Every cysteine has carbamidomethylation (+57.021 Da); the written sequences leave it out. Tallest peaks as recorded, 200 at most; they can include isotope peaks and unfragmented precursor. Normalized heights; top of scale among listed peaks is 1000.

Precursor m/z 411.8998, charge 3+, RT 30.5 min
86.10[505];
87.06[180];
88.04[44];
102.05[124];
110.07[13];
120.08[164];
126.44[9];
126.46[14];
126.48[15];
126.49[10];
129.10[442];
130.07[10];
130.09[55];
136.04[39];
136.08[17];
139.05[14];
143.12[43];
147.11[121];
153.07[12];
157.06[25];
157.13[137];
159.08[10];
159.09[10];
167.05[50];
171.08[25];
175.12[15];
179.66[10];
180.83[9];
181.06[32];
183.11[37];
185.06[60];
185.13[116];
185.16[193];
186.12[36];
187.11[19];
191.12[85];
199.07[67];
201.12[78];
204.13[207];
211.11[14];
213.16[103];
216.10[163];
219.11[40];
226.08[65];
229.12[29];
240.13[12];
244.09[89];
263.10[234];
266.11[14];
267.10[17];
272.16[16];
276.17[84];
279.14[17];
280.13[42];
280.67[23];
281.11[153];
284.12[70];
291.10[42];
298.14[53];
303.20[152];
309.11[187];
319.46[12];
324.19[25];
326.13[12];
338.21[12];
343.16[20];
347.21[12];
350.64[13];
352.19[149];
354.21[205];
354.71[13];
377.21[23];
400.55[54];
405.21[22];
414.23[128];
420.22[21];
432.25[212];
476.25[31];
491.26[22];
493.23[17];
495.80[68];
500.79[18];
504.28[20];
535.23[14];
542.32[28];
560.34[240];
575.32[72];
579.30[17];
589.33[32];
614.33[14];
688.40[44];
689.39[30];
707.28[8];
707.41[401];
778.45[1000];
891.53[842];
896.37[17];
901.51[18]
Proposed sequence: NEVLAFKEVGK (prob. 0.99)
Mods: none | Calculated mass: 1232.6765 Da | Source protein: glutamine--fructose-6-phosphate transaminase (isomerizing) (SMACR_00314, A0A8S9A5X9) | Measured neutral mass: 1232.678 Da
Fragment annotation: 86.10 is imm(L/I) | 87.06 is a1 | 102.05 is imm(E) | 120.08 is imm(F) | 129.10 is y1-H2O | 130.09 is y1-NH3 | 147.11 is y1 | 157.13 is int LA-CO | 185.13 is int LA | 185.16 is int VL-CO | 186.12 is y2-H2O | 187.11 is y2-NH3 | 191.12 is int AF-CO | 201.12 is int EV-CO | 204.13 is y2 | 211.11 is int EV-H2O | 213.16 is int VL | 216.10 is a2 | 219.11 is int AF | 226.08 is b2-H2O | 229.12 is int EV | 244.09 is b2 | 272.16 is y5-NH3++ | 276.17 is int FK | 280.67 is y5++ | 303.20 is y3 | 326.13 is b3-NH3 | 343.16 is b3 | 347.21 is int AFK | 354.21 is y6++ | 354.71 is y6++ iso1 | 405.21 is int FKE | 414.23 is y4-H2O | 432.25 is y4 | 476.25 is int AFKE | 495.80 is y9++ | 504.28 is int FKEV | 542.32 is y5-H2O | 560.34 is y5 | 689.39 is y6-H2O | 707.41 is y6 | 778.45 is y7 | 891.53 is y8

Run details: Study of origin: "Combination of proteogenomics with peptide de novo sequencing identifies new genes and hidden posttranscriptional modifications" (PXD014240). The material is from Sordaria macrospora. Conditions of this sample: strain: R19027 (wild type); genotype: wild type; genome: PRJNA391581; material: mycelium; time: 7 days; medium: BMM liquid medium; method: trypsin digestion, pH 8. Proteins were cut into peptides with trypsin.